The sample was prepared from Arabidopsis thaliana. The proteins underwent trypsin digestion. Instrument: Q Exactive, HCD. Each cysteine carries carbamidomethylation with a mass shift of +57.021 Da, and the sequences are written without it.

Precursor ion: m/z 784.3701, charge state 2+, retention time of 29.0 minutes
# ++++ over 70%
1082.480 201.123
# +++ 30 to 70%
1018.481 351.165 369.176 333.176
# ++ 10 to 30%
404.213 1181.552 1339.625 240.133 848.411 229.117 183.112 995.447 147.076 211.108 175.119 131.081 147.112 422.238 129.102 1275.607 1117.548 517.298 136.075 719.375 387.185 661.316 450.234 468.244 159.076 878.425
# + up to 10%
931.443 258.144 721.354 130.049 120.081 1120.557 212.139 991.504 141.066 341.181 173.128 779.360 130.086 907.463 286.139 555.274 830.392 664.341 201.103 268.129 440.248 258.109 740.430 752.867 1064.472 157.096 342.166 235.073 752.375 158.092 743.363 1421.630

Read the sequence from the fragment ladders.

The precursor ion (m/z 784.3701, charge 2+) has a neutral mass of 1566.726 Da.

y series, read from the C-terminus, beginning at water plus a proton (19.018):
y1 147.112: +128.094 = K
y 333.176: +186.064 = a gap (could be W, or A + D, or E + G, in either order)
y 404.213: +71.037 = A
y 517.298: +113.085 = L/I
y 719.375: +202.077 = a gap (could be A + M, or D + S, or T + T, in either order)
y 848.411: +129.036 = E
y 995.447: +147.036 = M(+15.99)
y 1082.480: +87.033 = S
y 1181.552: +99.072 = V
y 1339.625: +158.073 = a gap (could be A + S, or G + T, in either order)
Mass difference, last y ion to MH+: 228.11 = a gap (could be D + L/I, or E + V, or M + P, in either order)

Reading the b ions from the N-terminus, with a proton (1.007) as the start:
b2 229.117: +228.110 = a gap (could be D + L/I, or E + V, or M + P, in either order)
b3 286.139: +57.022 = G
b4 387.185: +101.046 = T
b 1421.630: +1034.445 = a gap (residues unknown)
How far from the last b ion to MH+ minus water? 128.09 = K

Result: <gap 228.110>GTVSM(+15.99)E<gap 202.077>LA<gap 186.064>K, incomplete where a mass is shown. Any L could be I.

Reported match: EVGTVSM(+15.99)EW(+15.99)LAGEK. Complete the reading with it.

228.110: EV, 228.111 by calculation
202.077: W(+15.99), 202.074 by calculation
186.064: GE, 186.064 by calculation
Peptide mass: 1566.724 Da (calculated).

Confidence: 0.90
Fragment ions: 129.102 (y1-18), 130.086 (y1-17), 131.081 (int. GT-28), 141.066 (int. GT-18), 147.112 (y1), 157.096 (int. VG), 159.076 (int. GT), 201.123 (a2), 211.108 (b2-18), 229.117 (b2), 235.073 (int. SM(+15.99)), 258.109 (int. AGE), 258.144 (a3), 268.129 (b3-18), 286.139 (b3), 333.176 (y3), 369.176 (b4-18), 387.185 (b4), 404.213 (y4), 468.244 (b5-18), 517.298 (y5), 555.274 (b6-18), 661.316 (y12-18^2), 719.375 (y6), 830.392 (y7-18), 848.411 (y7), 995.447 (y8), 1018.481 (y9-64), 1064.472 (y9-18), 1082.480 (y9), 1117.548 (y10-64), 1181.552 (y10), 1339.625 (y12), 1421.630 (b13)